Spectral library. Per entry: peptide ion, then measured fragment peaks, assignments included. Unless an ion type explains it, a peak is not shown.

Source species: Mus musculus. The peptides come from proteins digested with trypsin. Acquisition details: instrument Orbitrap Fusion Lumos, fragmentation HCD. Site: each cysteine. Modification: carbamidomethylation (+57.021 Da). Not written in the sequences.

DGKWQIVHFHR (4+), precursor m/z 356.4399
m/z: 158.093 Int.: 40 = y1-NH3
m/z: 159.092 Int.: 416 = immonium W
m/z: 175.118 Int.: 447 = y1
m/z: 186.124 Int.: 98 = int(GK)
m/z: 209.139 Int.: 59 = int(VH-CO)
m/z: 230.124 Int.: 77 = y3^2
m/z: 237.134 Int.: 158 = int(VH)
m/z: 257.140 Int.: 79 = int(HF-CO)
m/z: 283.140 Int.: 86 = b3-H2O
m/z: 285.135 Int.: 144 = int(HF)
m/z: 295.151 Int.: 68 = y2-NH3
m/z: 298.656 Int.: 903 = y4^2
m/z: 312.177 Int.: 382 = y2
m/z: 315.144 Int.: 117 = int(WQ)
m/z: 348.190 Int.: 298 = y5^2
m/z: 350.219 Int.: 49 = int(IVH)
m/z: 404.733 Int.: 88 = y6^2
m/z: 442.221 Int.: 48 = y3-NH3
m/z: 459.245 Int.: 999 = y3
m/z: 469.220 Int.: 42 = b4-H2O
m/z: 487.231 Int.: 52 = b4
m/z: 553.287 Int.: 67 = y8-NH3^2
m/z: 561.797 Int.: 42 = y8^2
m/z: 579.280 Int.: 51 = y4-NH3
m/z: 596.302 Int.: 682 = y4
m/z: 695.375 Int.: 267 = y5
m/z: 808.455 Int.: 139 = y6
m/z: 919.489 Int.: 46 = y7-NH3
Match confidence: 0.99

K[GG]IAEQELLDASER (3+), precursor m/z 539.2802
m/z: 175.118 Int.: 89 = y1
m/z: 201.123 Int.: 42 = int(LD-CO)
m/z: 229.118 Int.: 33 = int(LD)
m/z: 240.097 Int.: 29 = int(EQ-H2O)
m/z: 258.108 Int.: 42 = int(EQ)
m/z: 328.235 Int.: 43 = a2
m/z: 342.688 Int.: 30 = b5^2
m/z: 356.227 Int.: 72 = b2
m/z: 391.191 Int.: 105 = y3
m/z: 407.208 Int.: 53 = b6^2
m/z: 427.264 Int.: 53 = b3
m/z: 462.230 Int.: 426 = y4
m/z: 556.308 Int.: 107 = b4
m/z: 577.257 Int.: 999 = y5
m/z: 684.367 Int.: 162 = b5
m/z: 690.339 Int.: 787 = y6
m/z: 785.417 Int.: 67 = y7-H2O
m/z: 795.396 Int.: 49 = b6-H2O
m/z: 796.390 Int.: 83 = b6-NH3
m/z: 803.428 Int.: 166 = y7
m/z: 813.409 Int.: 591 = b6
m/z: 898.499 Int.: 28 = a7
m/z: 908.484 Int.: 29 = b7-H2O
m/z: 909.470 Int.: 56 = b7-NH3
m/z: 926.494 Int.: 231 = b7
m/z: 932.467 Int.: 46 = y8
Match confidence: 0.99